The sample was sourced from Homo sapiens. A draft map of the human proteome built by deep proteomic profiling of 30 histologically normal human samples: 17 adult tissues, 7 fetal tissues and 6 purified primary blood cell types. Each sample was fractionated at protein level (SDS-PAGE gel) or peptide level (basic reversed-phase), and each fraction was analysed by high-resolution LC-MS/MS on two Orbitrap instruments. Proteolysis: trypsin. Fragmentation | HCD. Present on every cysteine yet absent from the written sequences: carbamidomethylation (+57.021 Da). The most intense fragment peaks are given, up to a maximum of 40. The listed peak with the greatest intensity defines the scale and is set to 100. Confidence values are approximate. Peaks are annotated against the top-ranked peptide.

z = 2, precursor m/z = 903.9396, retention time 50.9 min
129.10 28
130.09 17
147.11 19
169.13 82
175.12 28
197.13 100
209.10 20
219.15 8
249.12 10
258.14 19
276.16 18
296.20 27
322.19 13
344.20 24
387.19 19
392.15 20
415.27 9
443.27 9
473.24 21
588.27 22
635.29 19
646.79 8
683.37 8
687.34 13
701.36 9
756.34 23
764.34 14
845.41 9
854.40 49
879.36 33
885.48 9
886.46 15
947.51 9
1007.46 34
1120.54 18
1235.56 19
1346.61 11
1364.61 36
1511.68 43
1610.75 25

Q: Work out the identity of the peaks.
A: 129.10 is y1-H2O | 130.09 is y1-NH3 | 147.11 is y1 | 169.13 is a2 | 197.13 is b2 | 258.14 is y2-H2O | 276.16 is y2 | 296.20 is b3 | 344.20 is PVF internal | 387.19 is y3-H2O | 392.15 is FED internal | 415.27 is a4 | 443.27 is b4 | 473.24 is PVFE internal | 588.27 is PVFED internal | 635.29 is y5 | 687.34 is b6 | 701.36 is PVFEDI internal | 756.34 is y12²⁺ | 764.34 is y6 | 845.41 is y14-H2O²⁺ | 854.40 is y14²⁺ | 879.36 is y7 | 1007.46 is y8 | 1120.54 is y9 | 1235.56 is y10 | 1346.61 is y11-H2O | 1364.61 is y11 | 1511.68 is y12 | 1610.75 is y13

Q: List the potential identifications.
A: VPVFEDIKDETEEEK (very strong)

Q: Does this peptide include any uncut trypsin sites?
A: Total missed: 1 (after K8).